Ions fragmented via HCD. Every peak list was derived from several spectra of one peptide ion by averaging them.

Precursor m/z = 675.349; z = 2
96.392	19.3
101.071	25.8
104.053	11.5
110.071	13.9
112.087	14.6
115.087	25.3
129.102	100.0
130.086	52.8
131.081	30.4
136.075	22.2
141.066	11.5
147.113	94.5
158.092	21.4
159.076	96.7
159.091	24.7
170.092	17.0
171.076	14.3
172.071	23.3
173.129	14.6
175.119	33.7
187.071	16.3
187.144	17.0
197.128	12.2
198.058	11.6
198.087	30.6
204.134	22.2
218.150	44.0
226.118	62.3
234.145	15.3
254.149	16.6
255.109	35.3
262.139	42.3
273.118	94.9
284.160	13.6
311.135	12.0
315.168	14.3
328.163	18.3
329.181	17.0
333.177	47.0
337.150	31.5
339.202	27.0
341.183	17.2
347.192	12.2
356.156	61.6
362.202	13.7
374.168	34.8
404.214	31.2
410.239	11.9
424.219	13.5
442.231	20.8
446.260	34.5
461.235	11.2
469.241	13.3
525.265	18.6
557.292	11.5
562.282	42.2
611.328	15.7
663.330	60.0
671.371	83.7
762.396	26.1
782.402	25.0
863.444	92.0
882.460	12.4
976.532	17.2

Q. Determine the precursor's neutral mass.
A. M = (m/z − 1.00728) × 2 = 1348.683 Da.

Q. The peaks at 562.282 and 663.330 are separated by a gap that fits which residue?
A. The peaks are 101.048 apart, matching threonine (T) with residue mass 101.048.

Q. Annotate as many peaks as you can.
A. y1 = 147.11 | y2 = 218.15 | y3 = 347.19 | y4 = 404.21 | y6 = 562.28 | y7 = 663.33 | y8 = 762.40 | y9 = 863.44 | y10 = 976.53 | b2 = 159.08 | b3 = 273.12 | b4 = 374.17 | y1-H2O = 129.10 | y1-NH3 = 130.09 | y3-H2O = 329.18 | b2-H2O = 141.07 | b3-H2O = 255.11 | b4-H2O = 356.16 | b5-H2O = 469.24 | a2 = 131.08 | GN internal = 172.07 | GE internal = 187.07

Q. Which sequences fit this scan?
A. TGNTITVTGTGEAK (almost certain)

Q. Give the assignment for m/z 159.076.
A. m/z 159.076 corresponds to b2, i.e. the first 2 residues (TG), charge 1+.